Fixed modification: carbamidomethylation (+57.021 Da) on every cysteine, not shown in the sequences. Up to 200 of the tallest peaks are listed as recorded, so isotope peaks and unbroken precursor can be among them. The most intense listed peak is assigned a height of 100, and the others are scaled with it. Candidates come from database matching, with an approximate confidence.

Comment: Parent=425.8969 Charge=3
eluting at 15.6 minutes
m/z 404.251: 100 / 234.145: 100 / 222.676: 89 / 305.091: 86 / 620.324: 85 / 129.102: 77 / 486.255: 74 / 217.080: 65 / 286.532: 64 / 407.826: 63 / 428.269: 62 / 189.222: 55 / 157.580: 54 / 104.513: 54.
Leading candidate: KVEEVASEAVSK
Probability correct: 0.90
Other contenders: none close
PTMs: none; Molecular formula: C54H94N14O21; Mass error: -2.3 ppm; Explained intensity: 42%; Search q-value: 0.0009; Protein: Sulfite reductase [NADPH] subunit beta (SMACR_07163, A0A8S8ZTY8); Measured neutral mass: 1274.669 Da
Assignments:
404.251  y4
234.145  y2
620.324  y6
129.102  y1-H2O
486.255  b4

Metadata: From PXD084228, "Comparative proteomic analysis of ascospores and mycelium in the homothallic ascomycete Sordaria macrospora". The sample originates from Sordaria macrospora. The proteins were cleaved with trypsin. The measurements used Q Exactive HF as the mass spectrometer and HCD for fragmentation.